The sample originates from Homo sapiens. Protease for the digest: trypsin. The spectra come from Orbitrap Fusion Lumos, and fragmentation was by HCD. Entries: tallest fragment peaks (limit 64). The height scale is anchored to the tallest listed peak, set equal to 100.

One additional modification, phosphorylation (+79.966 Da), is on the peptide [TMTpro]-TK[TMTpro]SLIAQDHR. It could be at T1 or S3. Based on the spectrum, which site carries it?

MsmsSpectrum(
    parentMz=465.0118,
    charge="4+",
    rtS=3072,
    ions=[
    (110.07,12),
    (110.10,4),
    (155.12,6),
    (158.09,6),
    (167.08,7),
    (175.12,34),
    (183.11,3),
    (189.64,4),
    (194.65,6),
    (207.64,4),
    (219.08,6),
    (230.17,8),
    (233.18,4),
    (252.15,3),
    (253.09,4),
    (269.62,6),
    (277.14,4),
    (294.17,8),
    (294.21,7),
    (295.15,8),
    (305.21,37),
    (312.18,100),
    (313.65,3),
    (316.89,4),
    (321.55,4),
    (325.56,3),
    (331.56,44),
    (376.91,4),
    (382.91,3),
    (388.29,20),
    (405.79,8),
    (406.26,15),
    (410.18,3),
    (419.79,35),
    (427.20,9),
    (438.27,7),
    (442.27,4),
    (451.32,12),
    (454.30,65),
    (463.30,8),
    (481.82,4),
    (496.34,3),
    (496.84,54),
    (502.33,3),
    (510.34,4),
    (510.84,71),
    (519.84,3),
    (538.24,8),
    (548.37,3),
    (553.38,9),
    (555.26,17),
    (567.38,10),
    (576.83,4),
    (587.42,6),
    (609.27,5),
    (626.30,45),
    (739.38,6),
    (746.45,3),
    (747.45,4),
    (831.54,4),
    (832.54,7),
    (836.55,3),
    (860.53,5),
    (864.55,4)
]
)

The answer is S3, corresponding to [TMTpro]-TK[TMTpro]S[Phospho]LIAQDHR. Take b1 at 406.26 and b2++ at 419.79: this evidence fits S3 and not T1.

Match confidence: very strong
Peaks accounted for:
mz,ion
110.07,immonium H
158.09,y1-NH3
175.12,y1
253.09,internal DH
269.62,y4-NH3++
294.17,y2-H2O
295.15,y2-NH3
305.21,intact tag
312.18,y2
313.65,y5++
406.26,b1
410.18,y3-NH3
419.79,b2++
427.20,y3
454.30,b3-H3PO4++
510.84,b4-H3PO4++
538.24,y4-NH3
555.26,y4
567.38,b5-H3PO4++
609.27,y5-NH3
626.30,y5
739.38,y6